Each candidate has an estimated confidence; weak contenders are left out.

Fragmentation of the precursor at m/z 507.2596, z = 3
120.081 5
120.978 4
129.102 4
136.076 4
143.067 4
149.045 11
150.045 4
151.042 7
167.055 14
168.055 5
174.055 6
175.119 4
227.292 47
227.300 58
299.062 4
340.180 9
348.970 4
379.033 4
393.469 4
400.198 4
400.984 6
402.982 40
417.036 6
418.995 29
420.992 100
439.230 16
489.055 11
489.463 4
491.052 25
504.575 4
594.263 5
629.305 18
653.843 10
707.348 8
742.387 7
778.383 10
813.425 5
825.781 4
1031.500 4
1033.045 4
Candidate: NLHGDGIALW[Trp->Kynurenin]YTR (confidence 40%)
Explained peaks: 136.08 (immonium Y), 175.12 (y1), 439.23 (y3), 594.26 (b6), 629.31 (y4), 707.35 (b7), 742.39 (y5), 778.38 (b8), 813.43 (y6)

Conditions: The specimen is from Homo sapiens. The digesting enzyme was trypsin. The peptide ions were fragmented by HCD; the mass spectrometer was Orbitrap Exploris 480.